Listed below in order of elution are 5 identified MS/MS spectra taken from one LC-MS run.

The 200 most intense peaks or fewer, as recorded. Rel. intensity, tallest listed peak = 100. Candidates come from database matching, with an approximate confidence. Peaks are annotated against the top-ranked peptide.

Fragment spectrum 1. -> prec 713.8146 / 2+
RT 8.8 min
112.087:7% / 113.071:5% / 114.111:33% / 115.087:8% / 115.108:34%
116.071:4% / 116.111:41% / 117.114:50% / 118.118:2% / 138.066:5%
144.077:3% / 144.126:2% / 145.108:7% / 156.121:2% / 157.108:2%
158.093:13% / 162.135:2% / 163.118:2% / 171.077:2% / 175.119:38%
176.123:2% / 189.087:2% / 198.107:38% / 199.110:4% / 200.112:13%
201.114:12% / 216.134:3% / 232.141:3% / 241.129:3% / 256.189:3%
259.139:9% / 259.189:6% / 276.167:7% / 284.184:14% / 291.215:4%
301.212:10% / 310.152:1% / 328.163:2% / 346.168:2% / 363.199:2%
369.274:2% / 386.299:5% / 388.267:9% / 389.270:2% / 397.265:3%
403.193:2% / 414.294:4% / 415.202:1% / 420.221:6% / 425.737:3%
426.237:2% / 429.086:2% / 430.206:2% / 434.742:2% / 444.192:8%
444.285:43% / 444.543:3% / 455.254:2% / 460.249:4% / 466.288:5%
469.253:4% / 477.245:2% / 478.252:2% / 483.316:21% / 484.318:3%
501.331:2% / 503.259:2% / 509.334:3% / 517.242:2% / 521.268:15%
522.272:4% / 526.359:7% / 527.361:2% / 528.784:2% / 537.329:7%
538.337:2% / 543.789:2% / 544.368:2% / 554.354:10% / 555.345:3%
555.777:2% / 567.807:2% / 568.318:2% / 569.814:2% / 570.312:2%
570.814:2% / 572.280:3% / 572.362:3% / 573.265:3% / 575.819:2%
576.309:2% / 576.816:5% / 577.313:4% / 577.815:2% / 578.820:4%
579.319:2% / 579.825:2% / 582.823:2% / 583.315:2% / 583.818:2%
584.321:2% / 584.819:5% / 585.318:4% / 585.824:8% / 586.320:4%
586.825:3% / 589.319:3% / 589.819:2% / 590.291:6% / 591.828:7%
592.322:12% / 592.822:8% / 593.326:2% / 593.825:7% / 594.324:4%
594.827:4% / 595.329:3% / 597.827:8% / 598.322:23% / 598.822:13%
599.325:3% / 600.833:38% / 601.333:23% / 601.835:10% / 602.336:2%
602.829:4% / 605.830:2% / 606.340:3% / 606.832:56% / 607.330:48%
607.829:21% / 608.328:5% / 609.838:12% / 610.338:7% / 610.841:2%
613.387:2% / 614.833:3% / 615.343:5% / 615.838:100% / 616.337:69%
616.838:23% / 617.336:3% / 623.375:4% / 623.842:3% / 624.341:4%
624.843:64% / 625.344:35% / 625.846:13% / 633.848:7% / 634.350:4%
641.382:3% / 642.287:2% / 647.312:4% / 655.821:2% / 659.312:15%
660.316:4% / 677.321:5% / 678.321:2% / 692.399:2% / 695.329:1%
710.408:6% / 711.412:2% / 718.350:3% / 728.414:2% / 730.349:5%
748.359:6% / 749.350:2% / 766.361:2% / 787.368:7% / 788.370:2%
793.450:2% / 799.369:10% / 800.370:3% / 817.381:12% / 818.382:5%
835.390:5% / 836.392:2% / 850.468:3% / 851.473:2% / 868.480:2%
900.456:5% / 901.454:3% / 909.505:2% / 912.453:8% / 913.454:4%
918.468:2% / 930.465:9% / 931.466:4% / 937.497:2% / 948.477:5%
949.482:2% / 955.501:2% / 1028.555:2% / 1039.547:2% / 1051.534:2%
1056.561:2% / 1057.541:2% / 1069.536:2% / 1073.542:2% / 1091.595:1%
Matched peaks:
175.119,y1
276.167,y2
363.199,y3
420.221,y4
521.268,y5
301.212,b1
414.294,b2
157.108,y1-H2O
158.093,y1-NH3
259.139,y2-NH3
403.193,y4-NH3
503.259,y5-H2O
590.291,y6-H3PO4
677.321,y7-H3PO4
748.359,y8-H3PO4
397.265,b2-NH3
483.316,b3-H3PO4
554.354,b4-H3PO4
641.382,b5-H3PO4
386.299,a2
112.087,Imm-R-NH3
145.108,tag ion
114.111,tag reporter
115.108,tag reporter
116.111,tag reporter
117.114,tag reporter
118.118,tag reporter M+1
176.123,y1 M+1
484.318,b3-H3PO4 M+1
522.272,y5 M+1
678.321,y7-H3PO4 M+1
Candidates, best first:
#1 [iTRAQ4plex]-RLS[Phospho]ASS[Phospho]TGSTR	0.95
Mods: an iTRAQ 4-plex tag on the N-terminus, phosphorylation on S3 and phosphorylation on S6 | Protein: Breast cancer anti-estrogen resistance protein 1 (BCAR1, P56945)

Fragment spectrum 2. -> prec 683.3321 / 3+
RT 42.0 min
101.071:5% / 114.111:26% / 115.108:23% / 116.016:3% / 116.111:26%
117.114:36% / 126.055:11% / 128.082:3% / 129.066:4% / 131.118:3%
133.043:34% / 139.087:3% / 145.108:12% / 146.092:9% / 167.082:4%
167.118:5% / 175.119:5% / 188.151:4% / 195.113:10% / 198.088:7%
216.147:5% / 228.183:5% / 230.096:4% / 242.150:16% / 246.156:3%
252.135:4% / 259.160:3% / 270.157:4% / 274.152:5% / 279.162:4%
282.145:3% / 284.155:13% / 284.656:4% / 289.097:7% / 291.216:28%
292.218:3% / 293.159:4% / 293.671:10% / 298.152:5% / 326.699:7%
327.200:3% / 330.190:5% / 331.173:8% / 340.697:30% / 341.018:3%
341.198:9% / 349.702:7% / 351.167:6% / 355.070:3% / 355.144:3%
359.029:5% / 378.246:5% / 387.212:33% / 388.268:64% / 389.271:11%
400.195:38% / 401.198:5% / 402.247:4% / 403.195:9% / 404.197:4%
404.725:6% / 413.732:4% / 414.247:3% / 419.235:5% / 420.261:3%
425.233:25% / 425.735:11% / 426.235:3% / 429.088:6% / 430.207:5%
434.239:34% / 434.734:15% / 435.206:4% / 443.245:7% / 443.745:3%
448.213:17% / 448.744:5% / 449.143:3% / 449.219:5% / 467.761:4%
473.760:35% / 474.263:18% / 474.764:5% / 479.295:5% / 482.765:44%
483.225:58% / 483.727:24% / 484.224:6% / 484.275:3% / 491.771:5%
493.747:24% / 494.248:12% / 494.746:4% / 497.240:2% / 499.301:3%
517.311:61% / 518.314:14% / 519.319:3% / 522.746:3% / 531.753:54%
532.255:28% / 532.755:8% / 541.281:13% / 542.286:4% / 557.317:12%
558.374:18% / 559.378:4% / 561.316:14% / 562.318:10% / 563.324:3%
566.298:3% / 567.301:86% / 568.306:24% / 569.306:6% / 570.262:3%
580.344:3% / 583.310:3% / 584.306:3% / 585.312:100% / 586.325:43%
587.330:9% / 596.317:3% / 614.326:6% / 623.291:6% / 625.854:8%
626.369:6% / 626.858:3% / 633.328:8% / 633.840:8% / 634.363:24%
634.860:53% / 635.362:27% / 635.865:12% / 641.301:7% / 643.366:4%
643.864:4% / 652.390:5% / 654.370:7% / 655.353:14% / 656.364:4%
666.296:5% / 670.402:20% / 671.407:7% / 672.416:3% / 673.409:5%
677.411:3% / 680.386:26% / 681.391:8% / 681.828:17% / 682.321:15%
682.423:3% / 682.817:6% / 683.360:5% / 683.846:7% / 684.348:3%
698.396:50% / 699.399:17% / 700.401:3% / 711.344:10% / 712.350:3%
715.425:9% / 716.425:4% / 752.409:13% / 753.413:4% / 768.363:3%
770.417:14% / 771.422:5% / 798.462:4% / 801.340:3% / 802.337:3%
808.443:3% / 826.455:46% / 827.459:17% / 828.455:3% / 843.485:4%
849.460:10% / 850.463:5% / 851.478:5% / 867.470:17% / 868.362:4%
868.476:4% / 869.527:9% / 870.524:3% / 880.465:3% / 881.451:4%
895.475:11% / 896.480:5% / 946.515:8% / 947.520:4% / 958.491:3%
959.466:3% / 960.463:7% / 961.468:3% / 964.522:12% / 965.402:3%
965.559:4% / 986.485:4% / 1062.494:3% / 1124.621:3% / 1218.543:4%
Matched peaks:
291.216,y1
420.261,y2
517.311,y3
259.160,y3^2
483.225,y7^2
1062.494,y8
531.753,y8^2
216.147,b1
330.190,b3
387.212,b4
585.312,b6
698.396,b7
826.455,b8
986.485,b9
402.247,y2-H2O
499.301,y3-H2O
666.296,y4-H2O
293.671,y4-H3PO4^2
770.417,y6-H3PO4
867.470,y7-H3PO4
434.239,y7-H3PO4^2
964.522,y8-H3PO4
482.765,y8-H3PO4^2
522.746,y8-H2O^2
567.301,b6-H2O
680.386,b7-H2O
808.443,b8-H2O
188.151,a1
557.317,a6
670.402,a7
798.462,a8
958.491,a9
167.118,internal PP-CO
195.113,internal PP
242.150,internal LQ
282.145,internal PPS
289.097,internal QC[Carbamidomethyl]
355.144,internal C[Carbamidomethyl]PP
449.143,internal PPSS[Phospho]
101.071,Imm-Q
133.043,Imm-C(cam)
145.108,tag ion
114.111,tag reporter
115.108,tag reporter
116.111,tag reporter
117.114,tag reporter
292.218,y1 M+1
483.727,y7^2 M+1
518.314,y3 M+1
519.319,y3 M+2
532.255,y8^2 M+1
532.755,y8^2 M+2
568.306,b6-H2O M+1
569.306,b6-H2O M+2
671.407,a7 M+1
672.416,a7 M+2
681.391,b7-H2O M+1
699.399,b7 M+1
700.401,b7 M+2
771.422,y6-H3PO4 M+1
827.459,b8 M+1
828.455,b8 M+2
868.476,y7-H3PO4 M+1
Candidates, best first:
#1 [iTRAQ4plex]-AGGGPTLQC[Carbamidomethyl]PPPSS[Phospho]PEK[iTRAQ4plex]	0.98
Mods: an iTRAQ 4-plex tag on the N-terminus, carbamidomethylation on C9, phosphorylation on S14 and an iTRAQ 4-plex tag on K17 | Protein: Membrane-bound acylglycerophosphatidylinositol O-acyltransferase MBOAT7 (MBOAT7, Q96N66)

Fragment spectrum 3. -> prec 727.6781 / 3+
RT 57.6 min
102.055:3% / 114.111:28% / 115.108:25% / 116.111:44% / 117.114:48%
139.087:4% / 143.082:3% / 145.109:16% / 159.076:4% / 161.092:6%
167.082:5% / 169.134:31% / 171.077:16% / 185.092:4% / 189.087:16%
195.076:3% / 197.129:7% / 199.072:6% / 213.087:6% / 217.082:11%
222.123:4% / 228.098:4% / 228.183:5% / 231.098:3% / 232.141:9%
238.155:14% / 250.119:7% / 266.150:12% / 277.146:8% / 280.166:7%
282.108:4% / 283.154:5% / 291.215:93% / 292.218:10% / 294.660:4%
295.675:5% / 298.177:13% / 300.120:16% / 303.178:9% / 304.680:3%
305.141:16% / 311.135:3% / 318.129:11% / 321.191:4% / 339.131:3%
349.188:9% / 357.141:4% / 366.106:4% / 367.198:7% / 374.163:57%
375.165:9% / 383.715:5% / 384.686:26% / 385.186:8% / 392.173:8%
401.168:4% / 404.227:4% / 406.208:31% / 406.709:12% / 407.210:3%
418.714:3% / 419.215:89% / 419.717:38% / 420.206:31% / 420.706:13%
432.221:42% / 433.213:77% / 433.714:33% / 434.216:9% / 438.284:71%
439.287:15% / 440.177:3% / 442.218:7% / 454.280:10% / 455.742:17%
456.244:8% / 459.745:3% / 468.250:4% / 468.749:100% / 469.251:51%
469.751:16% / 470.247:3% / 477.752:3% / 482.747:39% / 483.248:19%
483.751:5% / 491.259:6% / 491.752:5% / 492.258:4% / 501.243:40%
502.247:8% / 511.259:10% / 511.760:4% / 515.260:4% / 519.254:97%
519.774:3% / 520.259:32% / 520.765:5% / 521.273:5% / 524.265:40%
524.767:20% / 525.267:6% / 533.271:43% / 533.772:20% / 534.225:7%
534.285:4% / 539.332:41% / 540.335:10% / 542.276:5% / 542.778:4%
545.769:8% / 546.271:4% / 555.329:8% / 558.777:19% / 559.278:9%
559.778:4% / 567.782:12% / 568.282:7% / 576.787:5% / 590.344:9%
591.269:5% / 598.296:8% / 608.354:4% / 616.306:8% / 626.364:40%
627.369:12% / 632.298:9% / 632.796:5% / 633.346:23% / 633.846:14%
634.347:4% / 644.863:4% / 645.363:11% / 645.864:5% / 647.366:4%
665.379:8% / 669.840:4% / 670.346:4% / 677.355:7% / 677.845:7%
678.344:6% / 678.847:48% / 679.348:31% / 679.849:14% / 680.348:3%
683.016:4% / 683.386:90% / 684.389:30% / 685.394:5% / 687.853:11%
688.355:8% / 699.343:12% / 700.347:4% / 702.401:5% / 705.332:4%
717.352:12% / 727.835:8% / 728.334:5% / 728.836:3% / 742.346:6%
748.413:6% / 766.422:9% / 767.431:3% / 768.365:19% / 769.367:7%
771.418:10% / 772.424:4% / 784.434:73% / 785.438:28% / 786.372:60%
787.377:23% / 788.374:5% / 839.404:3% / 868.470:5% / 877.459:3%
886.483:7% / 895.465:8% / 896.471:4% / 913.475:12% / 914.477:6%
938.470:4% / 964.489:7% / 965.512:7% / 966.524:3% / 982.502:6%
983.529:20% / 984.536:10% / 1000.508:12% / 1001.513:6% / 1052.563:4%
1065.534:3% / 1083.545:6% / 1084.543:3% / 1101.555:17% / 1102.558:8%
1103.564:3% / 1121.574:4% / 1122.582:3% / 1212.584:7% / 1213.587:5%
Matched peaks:
291.215,y1
438.284,y2
539.332,y3
626.364,y4
683.386,y5
784.434,y6
913.475,y7
1000.508,y8
1101.555,y9
232.141,b1
303.178,b2
432.221,b3
519.254,b4
616.306,b5
717.352,b6
608.354,y4-H2O
304.680,y4-H2O^2
665.379,y5-H2O
766.422,y6-H2O
383.715,y6-H2O^2
895.465,y7-H2O
491.752,y8-H2O^2
542.276,y9-H2O^2
501.243,b4-H2O
598.296,b5-H2O
699.343,b6-H2O
786.372,b7-H3PO4
982.502,b9-H3PO4
1083.545,b10-H3PO4
404.227,a3
491.259,a4
159.076,internal TG
161.092,internal TS-CO
167.082,internal SP-H2O
169.134,internal PV-CO
171.077,internal TS-H2O
185.092,internal SP
189.087,internal TS
197.129,internal PV
199.072,internal ES-H2O
213.087,internal ET-H2O
217.082,internal ES
231.098,internal ET
280.166,internal PVT-H2O
298.177,internal PVT
300.120,internal TSE-H2O
318.129,internal TSE
366.106,internal PTS[Phospho]
102.055,Imm-E
145.109,tag ion
114.111,tag reporter
115.108,tag reporter
116.111,tag reporter
117.114,tag reporter
292.218,y1 M+1
439.287,y2 M+1
492.258,y8-H2O^2 M+1
502.247,b4-H2O M+1
520.259,b4 M+1
540.335,y3 M+1
542.778,y9-H2O^2 M+1
627.369,y4 M+1
684.389,y5 M+1
685.394,y5 M+2
700.347,b6-H2O M+1
767.431,y6-H2O M+1
785.438,y6 M+1
787.377,b7-H3PO4 M+1
788.374,b7-H3PO4 M+2
896.471,y7-H2O M+1
914.477,y7 M+1
1001.513,y8 M+1
1084.543,b10-H3PO4 M+1
1102.558,y9 M+1
1103.564,y9 M+2
Candidates, best first:
#1 [iTRAQ4plex]-SAESPTS[Phospho]PVTSETGSTFK[iTRAQ4plex]	0.98
Mods: an iTRAQ 4-plex tag on the N-terminus, phosphorylation on S7 and an iTRAQ 4-plex tag on K18 | Protein: A-kinase anchor protein 12 (AKAP12, Q02952)

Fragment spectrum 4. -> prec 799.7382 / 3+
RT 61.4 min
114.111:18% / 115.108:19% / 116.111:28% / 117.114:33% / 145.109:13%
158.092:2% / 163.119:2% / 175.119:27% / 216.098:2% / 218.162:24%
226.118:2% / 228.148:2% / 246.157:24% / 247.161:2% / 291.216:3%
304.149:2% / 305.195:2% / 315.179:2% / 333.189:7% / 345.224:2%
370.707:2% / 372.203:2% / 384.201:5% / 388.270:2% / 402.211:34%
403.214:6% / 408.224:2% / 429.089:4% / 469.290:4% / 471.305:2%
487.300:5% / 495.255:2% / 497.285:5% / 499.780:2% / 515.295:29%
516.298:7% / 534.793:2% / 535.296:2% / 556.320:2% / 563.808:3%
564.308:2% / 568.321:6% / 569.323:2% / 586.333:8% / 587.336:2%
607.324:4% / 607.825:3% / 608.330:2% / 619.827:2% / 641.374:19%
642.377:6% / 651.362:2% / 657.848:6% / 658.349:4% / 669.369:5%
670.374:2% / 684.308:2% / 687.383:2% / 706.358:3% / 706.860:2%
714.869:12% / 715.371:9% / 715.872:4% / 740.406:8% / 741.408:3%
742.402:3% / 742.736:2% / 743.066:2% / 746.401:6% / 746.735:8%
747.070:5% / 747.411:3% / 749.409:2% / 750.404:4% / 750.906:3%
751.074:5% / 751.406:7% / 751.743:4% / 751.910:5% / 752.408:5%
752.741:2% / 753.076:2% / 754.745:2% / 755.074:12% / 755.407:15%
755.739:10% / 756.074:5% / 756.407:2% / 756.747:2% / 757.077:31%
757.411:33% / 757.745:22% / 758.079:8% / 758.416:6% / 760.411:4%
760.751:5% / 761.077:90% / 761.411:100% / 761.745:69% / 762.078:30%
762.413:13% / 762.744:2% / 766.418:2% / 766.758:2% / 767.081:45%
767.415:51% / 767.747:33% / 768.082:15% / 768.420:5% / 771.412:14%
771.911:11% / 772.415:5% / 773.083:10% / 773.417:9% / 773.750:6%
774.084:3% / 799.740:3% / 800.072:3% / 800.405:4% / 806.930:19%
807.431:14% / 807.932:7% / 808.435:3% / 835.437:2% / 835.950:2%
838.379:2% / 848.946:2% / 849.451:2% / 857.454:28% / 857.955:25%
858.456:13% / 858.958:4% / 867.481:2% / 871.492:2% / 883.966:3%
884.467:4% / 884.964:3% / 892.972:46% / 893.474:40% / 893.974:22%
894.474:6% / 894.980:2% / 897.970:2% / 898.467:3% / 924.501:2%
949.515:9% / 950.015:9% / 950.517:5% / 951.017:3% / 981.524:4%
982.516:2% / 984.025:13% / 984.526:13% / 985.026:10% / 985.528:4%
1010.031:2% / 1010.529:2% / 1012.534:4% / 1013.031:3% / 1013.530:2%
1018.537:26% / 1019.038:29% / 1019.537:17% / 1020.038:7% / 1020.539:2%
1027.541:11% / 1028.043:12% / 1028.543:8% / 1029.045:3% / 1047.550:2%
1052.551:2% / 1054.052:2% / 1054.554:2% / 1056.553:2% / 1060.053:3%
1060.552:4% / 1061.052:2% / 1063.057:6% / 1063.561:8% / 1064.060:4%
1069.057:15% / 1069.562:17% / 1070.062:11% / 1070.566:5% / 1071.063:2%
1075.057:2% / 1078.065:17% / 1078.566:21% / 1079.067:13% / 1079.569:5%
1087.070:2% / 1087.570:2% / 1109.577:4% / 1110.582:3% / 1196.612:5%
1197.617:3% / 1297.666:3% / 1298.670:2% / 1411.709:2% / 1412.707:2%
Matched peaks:
175.119,y1
345.224,y3
641.374,y6
499.780,y10^2
535.296,y11^2
563.808,y12^2
607.324,y13^2
657.848,y14^2
714.869,y15^2
771.412,y16^2
806.930,y17^2
857.454,y18^2
892.972,y19^2
949.515,y20^2
246.157,b1
333.189,b2
684.308,b5
158.092,y1-NH3
867.481,y8-NH3
924.501,y9-NH3
981.524,y10-NH3
1052.551,y11-NH3
1109.577,y12-NH3
1196.612,y13-NH3
1297.666,y14-NH3
1411.709,y15-NH3
706.358,y15-NH3^2
848.946,y18-NH3^2
883.966,y19-H2O^2
884.467,y19-NH3^2
984.025,y21-H3PO4^2
1027.541,y22-H3PO4^2
315.179,b2-H2O
402.211,b3-H3PO4
515.295,b4-H3PO4
586.333,b5-H3PO4
687.383,b6-H3PO4
838.379,b7-H2O
1063.057,b22-H3PO4^2
218.162,a1
305.195,a2
767.081,parent-H3PO4^3
799.740,parent^3
216.098,internal NT
145.109,tag ion
114.111,tag reporter
115.108,tag reporter
116.111,tag reporter
117.114,tag reporter
247.161,b1 M+1
403.214,b3-H3PO4 M+1
516.298,b4-H3PO4 M+1
564.308,y12^2 M+1
587.336,b5-H3PO4 M+1
607.825,y13^2 M+1
608.330,y13^2 M+2
642.377,y6 M+1
658.349,y14^2 M+1
706.860,y15-NH3^2 M+1
715.371,y15^2 M+1
715.872,y15^2 M+2
767.415,parent-H3PO4^3 M+1
767.747,parent-H3PO4^3 M+2
768.082,parent-H3PO4^3 M+3
771.911,y16^2 M+1
772.415,y16^2 M+2
800.072,parent^3 M+1
800.405,parent^3 M+2
807.431,y17^2 M+1
807.932,y17^2 M+2
808.435,y17^2 M+3
849.451,y18-NH3^2 M+1
857.955,y18^2 M+1
858.456,y18^2 M+2
858.958,y18^2 M+3
884.964,y19-NH3^2 M+1
893.474,y19^2 M+1
893.974,y19^2 M+2
894.474,y19^2 M+3
950.015,y20^2 M+1
950.517,y20^2 M+2
951.017,y20^2 M+3
984.526,y21-H3PO4^2 M+1
985.026,y21-H3PO4^2 M+2
985.528,y21-H3PO4^2 M+3
1028.043,y22-H3PO4^2 M+1
1028.543,y22-H3PO4^2 M+2
1029.045,y22-H3PO4^2 M+3
1063.561,b22-H3PO4^2 M+1
1064.060,b22-H3PO4^2 M+2
1110.582,y12-NH3 M+1
1197.617,y13-NH3 M+1
1298.670,y14-NH3 M+1
1412.707,y15-NH3 M+1
Candidates, best first:
#1 [iTRAQ4plex]-TSS[Phospho]IATALNTSGAGGSRPAQAVR	0.99
Mods: an iTRAQ 4-plex tag on the N-terminus and phosphorylation on S3 | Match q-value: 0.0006 | Protein: Misshapen-like kinase 1 (MINK1, Q8N4C8)

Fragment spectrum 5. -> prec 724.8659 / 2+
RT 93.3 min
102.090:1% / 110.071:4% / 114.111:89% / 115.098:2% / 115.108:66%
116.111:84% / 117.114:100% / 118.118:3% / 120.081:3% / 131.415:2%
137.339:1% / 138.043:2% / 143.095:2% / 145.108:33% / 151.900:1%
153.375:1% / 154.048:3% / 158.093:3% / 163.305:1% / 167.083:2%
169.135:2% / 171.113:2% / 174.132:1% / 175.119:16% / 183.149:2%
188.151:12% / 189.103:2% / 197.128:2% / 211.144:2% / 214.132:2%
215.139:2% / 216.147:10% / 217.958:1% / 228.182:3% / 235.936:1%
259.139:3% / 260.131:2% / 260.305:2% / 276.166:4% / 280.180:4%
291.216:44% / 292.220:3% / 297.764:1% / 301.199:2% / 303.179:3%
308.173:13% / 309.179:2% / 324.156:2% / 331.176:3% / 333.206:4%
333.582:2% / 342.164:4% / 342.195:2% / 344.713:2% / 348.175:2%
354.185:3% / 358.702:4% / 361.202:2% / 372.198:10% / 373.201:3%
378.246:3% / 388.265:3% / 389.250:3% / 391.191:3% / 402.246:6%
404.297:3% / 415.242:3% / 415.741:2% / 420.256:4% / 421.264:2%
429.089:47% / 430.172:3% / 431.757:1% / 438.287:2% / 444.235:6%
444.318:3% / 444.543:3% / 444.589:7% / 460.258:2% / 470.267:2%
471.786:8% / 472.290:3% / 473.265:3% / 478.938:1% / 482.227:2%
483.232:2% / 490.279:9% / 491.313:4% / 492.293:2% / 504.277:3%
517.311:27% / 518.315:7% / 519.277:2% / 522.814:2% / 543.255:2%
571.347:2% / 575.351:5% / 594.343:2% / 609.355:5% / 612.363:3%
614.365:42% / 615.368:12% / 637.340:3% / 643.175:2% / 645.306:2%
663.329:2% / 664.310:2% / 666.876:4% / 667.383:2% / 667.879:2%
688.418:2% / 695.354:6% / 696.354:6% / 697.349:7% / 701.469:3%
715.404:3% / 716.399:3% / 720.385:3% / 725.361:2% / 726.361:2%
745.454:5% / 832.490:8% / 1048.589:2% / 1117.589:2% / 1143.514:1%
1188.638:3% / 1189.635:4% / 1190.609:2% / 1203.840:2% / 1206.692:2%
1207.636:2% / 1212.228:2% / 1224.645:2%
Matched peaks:
175.119,y1
276.166,y2
389.250,y3
575.351,y5
745.454,y7
832.490,y8
490.279,y9^2
216.147,b1
303.179,b2
158.093,y1-NH3
259.139,y2-NH3
1048.589,y10-H3PO4
372.198,b3-H3PO4
663.329,b6-H3PO4
188.151,a1
120.081,Imm-F
145.108,tag ion
114.111,tag reporter
115.108,tag reporter
116.111,tag reporter
117.114,tag reporter
118.118,tag reporter M+1
373.201,b3-H3PO4 M+1
Candidates, best first:
#1 [iTRAQ4plex]-ASS[Phospho]FSGISVLTR	0.98
Mods: an iTRAQ 4-plex tag on the N-terminus and phosphorylation on S3 | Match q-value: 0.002 | Protein: R3H domain-containing protein 1 (R3HDM1, Q15032)

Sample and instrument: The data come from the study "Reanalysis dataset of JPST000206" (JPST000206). Derived from Homo sapiens. Conditions of this sample: strain: HCT116; material: cells; extract: IMAC phosphopeptide enrichment; itraq mix: metastatic clone (116, 117) and non-metastatic parent clone (114, 115). The protein sample was treated with trypsin for digestion. Data acquired on LTQ Orbitrap Velos.